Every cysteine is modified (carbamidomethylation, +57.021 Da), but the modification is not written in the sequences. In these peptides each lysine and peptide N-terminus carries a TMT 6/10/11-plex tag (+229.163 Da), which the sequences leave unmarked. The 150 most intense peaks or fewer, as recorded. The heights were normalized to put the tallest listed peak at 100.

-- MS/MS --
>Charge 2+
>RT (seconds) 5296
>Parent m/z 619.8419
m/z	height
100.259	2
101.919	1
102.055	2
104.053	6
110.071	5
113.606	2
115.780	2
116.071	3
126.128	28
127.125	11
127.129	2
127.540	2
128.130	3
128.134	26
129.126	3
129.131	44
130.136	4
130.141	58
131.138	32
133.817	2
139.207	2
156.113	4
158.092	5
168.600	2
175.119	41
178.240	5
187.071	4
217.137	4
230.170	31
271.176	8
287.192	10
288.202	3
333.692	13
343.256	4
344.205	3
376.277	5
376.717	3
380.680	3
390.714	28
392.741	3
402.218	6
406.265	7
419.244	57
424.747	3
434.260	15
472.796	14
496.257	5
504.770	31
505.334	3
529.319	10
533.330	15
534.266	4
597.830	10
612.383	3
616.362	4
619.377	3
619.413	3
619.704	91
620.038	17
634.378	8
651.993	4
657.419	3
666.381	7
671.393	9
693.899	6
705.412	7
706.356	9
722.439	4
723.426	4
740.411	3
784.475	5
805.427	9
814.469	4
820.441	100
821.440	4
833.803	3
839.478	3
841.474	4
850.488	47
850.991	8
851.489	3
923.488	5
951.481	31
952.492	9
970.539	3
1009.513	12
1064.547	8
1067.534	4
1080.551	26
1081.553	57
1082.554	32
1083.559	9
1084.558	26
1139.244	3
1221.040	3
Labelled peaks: 175.119 y1 +R, 288.202 y2 +I, 419.244 y3 +M, 534.266 y4 +D, 706.356 y6 +TA, 805.427 y7 +V, 287.192 b1 +G, 434.260 b2 +F, 533.330 b3 +V, 634.378 b4 +T, 705.412 b5 +A, 820.441 b6 +D, 951.481 b7 +M, 158.092 y1-NH3, 271.176 y2-NH3, 402.218 y3-NH3, 616.362 b4-H2O, 406.265 a2, 505.334 a3, 923.488 a7, 187.071 internal AD, 104.053 imm M, 230.170 whole tag, 126.128 reporter ion, 127.125 reporter ion, 127.129 reporter ion, 128.130 reporter ion, 128.134 reporter ion, 129.126 reporter ion, 129.131 reporter ion, 130.136 reporter ion, 130.141 reporter ion, 131.138 reporter ion, 821.440 b6 13C, 952.492 b7 13C
ID: GFVTADMIR, 0.99
Theoretical neutral mass: 1237.6692 Da; Error: +0.1 ppm; Share of listed intensity explained: 51%; Bond coverage: 8 of 8; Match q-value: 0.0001; Protein's organism: Felis catus; Stretches of unproven order: none

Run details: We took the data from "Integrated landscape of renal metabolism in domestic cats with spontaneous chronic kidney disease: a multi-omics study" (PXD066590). Organism of origin: Felis catus. Recorded for this sample: material: kidney medulla. Peptides were produced with trypsin as the protease. Instrument used: Orbitrap Fusion Lumos.